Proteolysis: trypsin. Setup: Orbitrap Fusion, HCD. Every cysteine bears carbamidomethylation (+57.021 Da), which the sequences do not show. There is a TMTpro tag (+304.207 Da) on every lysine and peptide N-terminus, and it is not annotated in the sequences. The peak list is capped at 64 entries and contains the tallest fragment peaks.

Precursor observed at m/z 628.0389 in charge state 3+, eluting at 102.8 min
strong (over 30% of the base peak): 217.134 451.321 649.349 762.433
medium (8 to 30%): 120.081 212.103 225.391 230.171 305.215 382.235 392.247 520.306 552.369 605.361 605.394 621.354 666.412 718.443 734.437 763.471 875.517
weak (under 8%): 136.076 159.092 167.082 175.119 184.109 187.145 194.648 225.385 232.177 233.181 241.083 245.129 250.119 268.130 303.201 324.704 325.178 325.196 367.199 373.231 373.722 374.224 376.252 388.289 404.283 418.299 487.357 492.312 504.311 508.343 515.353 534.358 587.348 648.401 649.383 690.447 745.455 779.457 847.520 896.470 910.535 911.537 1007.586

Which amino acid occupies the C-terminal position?
Lysine [K].

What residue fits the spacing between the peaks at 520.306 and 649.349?
Observed 129.043, residue mass 129.043, matched to glutamate (E).

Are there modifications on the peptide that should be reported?
No.

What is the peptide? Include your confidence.
1. SQEIIPFPNTK | high, 99%

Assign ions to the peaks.
120.08 immonium F, 184.11 internal PN-28, 212.10 internal PN, 217.13 internal PF-28, 245.13 internal PF, 305.22 whole tag, 324.70 y3-18^2, 325.20 y3-17^2, 373.23 y4-18^2, 373.72 y4-17^2, 382.24 y4^2, 392.25 b1, 451.32 y1, 492.31 a2, 520.31 b2, 534.36 y2-18, 552.37 y2, 621.35 a3, 648.40 y3-18, 649.35 b3, 649.38 y3-17, 666.41 y3, 734.44 a4, 745.46 y4-18, 762.43 b4, 763.47 y4, 847.52 a5, 875.52 b5, 910.54 y5, 911.54 y5+i, 1007.59 y6